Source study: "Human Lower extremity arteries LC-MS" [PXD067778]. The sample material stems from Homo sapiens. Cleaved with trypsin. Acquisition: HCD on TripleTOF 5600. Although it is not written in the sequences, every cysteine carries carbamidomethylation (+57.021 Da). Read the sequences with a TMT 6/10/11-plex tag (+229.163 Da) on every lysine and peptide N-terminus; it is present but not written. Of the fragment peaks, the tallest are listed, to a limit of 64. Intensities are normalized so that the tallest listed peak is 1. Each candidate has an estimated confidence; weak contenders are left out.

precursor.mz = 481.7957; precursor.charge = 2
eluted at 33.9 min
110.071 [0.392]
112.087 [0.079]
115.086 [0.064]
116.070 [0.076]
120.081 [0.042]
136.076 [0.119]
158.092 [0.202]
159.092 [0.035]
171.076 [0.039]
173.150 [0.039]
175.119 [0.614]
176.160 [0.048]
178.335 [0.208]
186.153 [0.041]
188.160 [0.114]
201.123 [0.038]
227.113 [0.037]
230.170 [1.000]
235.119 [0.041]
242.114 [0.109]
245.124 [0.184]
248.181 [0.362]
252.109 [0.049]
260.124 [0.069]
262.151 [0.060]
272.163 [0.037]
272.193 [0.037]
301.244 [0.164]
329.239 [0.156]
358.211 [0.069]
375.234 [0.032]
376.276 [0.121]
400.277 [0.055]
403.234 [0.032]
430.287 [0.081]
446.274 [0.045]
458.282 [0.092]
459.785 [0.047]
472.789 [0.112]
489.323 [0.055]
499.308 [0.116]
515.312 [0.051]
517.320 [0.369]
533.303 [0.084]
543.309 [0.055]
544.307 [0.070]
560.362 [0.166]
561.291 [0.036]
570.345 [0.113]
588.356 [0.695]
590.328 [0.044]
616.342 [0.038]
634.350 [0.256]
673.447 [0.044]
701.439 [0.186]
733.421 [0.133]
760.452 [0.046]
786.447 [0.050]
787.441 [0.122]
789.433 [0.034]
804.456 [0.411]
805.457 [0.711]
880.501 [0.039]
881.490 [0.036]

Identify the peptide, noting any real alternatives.
VTSALSR [almost certain]

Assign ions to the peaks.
{"230.17": "tag ion", "588.36": "b4", "175.12": "y1", "517.32": "b3", "634.35": "y6", "158.09": "y1-NH3", "701.44": "b5", "245.12": "y2-NH3", "560.36": "a4", "301.24": "a1", "329.24": "b1", "499.31": "b3-H2O", "570.35": "b4-H2O", "472.79": "prec-H2O^2+", "242.11": "int. TSA-H2O", "533.30": "y5", "430.29": "b2", "112.09": "imm R-NH3", "358.21": "y3-NH3", "260.12": "int. TSA", "262.15": "y2", "489.32": "a3", "446.27": "y4", "673.45": "a5", "616.34": "y6-H2O", "272.16": "int. SAL", "375.23": "y3"}